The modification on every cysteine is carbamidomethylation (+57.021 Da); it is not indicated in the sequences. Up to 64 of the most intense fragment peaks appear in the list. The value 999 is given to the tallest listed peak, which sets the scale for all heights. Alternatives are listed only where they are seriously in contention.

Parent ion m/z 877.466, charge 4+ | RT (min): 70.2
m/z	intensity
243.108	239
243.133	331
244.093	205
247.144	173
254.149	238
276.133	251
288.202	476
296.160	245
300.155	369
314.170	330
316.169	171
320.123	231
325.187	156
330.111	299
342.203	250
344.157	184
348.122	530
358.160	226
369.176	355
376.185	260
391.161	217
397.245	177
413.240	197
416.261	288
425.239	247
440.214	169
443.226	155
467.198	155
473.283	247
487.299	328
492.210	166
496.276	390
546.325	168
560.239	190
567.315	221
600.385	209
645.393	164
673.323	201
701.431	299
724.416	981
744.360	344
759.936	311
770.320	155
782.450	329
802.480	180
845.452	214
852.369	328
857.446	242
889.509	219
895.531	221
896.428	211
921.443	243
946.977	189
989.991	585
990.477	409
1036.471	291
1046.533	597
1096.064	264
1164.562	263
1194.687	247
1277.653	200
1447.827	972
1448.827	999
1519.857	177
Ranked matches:
1. AMLEDIAILTGGQVISSDLGLELKDTTMDQLGR with an M+3 precursor (confidence 0.90)
Elemental formula: C149H255N39O53S2
Monoisotopic mass: 3502.7899 Da
Share of listed intensity explained: 32%
Backbone bonds with an ion: 14 of 32
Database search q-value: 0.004
Precursor neutral mass: 3505.835 Da (M+3 peak)
Peak assignments: 243.108 is internal-GGQ, 300.155 is internal-DIA, 316.169 is b_3, 330.111 is internal-TMD-H2O, 344.157 is internal-TGGQ, 348.122 is internal-TMD, 358.160 is internal-LED, 413.240 is internal-DIAI, 473.283 is y_4, 560.239 is b_5, 673.323 is b_6, 744.360 is b_7, 845.452 is y_15²⁺, 857.446 is b_8, 921.443 is y_8, 989.991 is y_18²⁺, 1036.471 is y_9, 1046.533 is y_19²⁺, 1096.064 is y_20²⁺, 1164.562 is y_10, 1277.653 is y_11

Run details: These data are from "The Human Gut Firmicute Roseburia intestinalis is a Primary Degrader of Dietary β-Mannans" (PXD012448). Sample organism: Roseburia intestinalis L1-82. Recorded for this sample: strain: L1-82; genome: PRJNA30005; medium: YCFA with 0.5% glucose; time: mid-exponential phase. enzyme=trypsin. Fragmentation by HCD; spectra measured on Q Exactive.